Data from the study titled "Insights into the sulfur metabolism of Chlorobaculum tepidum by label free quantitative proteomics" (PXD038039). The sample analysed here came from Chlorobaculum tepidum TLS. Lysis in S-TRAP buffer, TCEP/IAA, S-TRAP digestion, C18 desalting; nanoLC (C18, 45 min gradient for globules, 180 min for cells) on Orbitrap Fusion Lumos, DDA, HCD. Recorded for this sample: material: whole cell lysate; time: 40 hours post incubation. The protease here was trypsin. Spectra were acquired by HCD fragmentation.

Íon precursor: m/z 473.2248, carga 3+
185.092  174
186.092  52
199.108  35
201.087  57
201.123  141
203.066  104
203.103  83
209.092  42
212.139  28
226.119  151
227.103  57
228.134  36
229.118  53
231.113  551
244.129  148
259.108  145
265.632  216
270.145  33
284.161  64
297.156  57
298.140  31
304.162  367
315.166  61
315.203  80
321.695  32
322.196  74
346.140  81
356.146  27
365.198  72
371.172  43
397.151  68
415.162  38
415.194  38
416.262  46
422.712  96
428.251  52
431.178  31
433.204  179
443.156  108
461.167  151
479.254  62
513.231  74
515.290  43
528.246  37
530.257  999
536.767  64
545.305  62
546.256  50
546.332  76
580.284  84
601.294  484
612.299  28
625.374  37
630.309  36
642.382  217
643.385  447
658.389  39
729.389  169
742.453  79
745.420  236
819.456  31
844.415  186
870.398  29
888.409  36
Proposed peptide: (-18.01)-EFSDIDKAPEER
Confidence: 75%
Neutral mass: 1416.653 Da
Annotated peaks:
185.092  174 ?
186.092  52 ?
199.108  35 internal-PE-CO
201.087  57 ?
201.123  141 internal-DI-CO
203.066  104 internal-SD
203.103  83 ?
209.092  42 internal-PE-H2O
212.139  28 ?
226.119  151 ?
227.103  57 internal-PE
228.134  36 ?
229.118  53 internal-DI
231.113  551 a2
244.129  148 internal-DK
259.108  145 b2
265.632  216 y4^2
270.145  33 ?
284.161  64 ?
297.156  57 ?
298.140  31 internal-APE
304.162  367 y2
315.166  61 internal-DKA
315.203  80 ?
321.695  32 ?
322.196  74 ?
346.140  81 b3
356.146  27 internal-PEE
365.198  72 y6^2
371.172  43 ?
397.151  68 ?
415.162  38 ?
415.194  38 y3-H2O
416.262  46 ?
422.712  96 y7^2
428.251  52 internal-IDKA
431.178  31 internal-SDID
433.204  179 y3
443.156  108 b4-H2O
461.167  151 b4
479.254  62 y8^2
513.231  74 y4-NH3
515.290  43 ?
528.246  37 ?
530.257  999 y4
536.767  64 y9^2
545.305  62 ?
546.256  50 ?
546.332  76 ?
580.284  84 y10^2
601.294  484 y5
612.299  28 ?
625.374  37 ?
630.309  36 ?
642.382  217 ?
643.385  447 ?
658.389  39 ?
729.389  169 y6
742.453  79 ?
745.420  236 ?
819.456  31 ?
844.415  186 y7
870.398  29 b8-H2O
888.409  36 b8